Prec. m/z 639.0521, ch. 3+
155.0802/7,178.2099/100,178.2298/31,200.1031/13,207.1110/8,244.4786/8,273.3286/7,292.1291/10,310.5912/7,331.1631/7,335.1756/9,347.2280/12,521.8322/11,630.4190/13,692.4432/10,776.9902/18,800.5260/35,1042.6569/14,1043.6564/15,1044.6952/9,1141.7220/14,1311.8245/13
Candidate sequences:
#1 GAAYGLAGLVK(+114.04)GLGILSLK - very likely, 90%
Chemical formula: C88H151N23O24; Calculated monoisotopic mass: 1914.1302 Da; Mass error: +2.2 ppm; Intensity explained: 45%; Bonds covered: 8 of 18; From protein: Stalled ribosome sensor GCN1 (GCN1, Q92616); Position in protein: 1396-1414; Organism: Homo sapiens
Fragment annotation: 347.2280: y(3)+; 630.4190: y(6)+; 800.5260: y(8)+; 1042.6569: y(9)+; 521.8322: y(9)++; 1141.7220: y(10)+; 1311.8245: y(12)+; 776.9902: y(15)++; 200.1031: b(3)+; 292.1291: AYG internal; 1043.6564: y(9)+ M+1

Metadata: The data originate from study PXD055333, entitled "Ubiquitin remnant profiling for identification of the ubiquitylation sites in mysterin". Sample organism: Homo sapiens. Sample conditions: strain: HEK293T; material: cells; genotype: mysterin RING finger mutant (H4014N) overexpression; extract: K-ε-GG ubiquitin remnant peptide enrichment. The peptides come from proteins digested with trypsin. Acquired on Orbitrap Fusion Lumos with HCD.